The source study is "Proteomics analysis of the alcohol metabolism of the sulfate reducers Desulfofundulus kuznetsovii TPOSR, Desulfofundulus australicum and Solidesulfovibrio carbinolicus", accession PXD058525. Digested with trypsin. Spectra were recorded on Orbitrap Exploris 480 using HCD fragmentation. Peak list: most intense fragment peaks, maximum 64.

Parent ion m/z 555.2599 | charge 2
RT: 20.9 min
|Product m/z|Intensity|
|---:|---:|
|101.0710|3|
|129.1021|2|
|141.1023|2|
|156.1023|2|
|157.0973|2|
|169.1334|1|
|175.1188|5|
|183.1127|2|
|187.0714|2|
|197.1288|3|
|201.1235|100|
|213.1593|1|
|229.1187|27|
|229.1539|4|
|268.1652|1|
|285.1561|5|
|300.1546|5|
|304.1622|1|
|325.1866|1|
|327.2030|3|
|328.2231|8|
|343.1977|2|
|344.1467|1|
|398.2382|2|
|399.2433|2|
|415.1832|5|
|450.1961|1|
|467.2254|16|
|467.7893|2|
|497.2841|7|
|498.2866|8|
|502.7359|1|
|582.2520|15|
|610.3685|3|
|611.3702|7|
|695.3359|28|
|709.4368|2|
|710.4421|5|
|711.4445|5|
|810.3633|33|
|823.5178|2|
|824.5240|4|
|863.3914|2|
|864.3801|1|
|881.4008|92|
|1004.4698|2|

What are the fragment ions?
175.1188 [y1 +R]; 304.1622 [y2 +E]; 467.2254 [y3 +Y]; 582.2520 [y4 +D]; 695.3359 [y5 +L]; 810.3633 [y6 +D]; 881.4008 [y7 +A]; 229.1187 [b2 +DI]; 300.1546 [b3 +A]; 415.1832 [b4 +D]; 450.1961 [y3-17]; 863.3914 [y7-18]; 864.3801 [y7-17]; 201.1235 [a2]; 187.0714 [int(AD)]; 344.1467 [int(DLD)]

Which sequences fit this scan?
DIADLDYER - 99%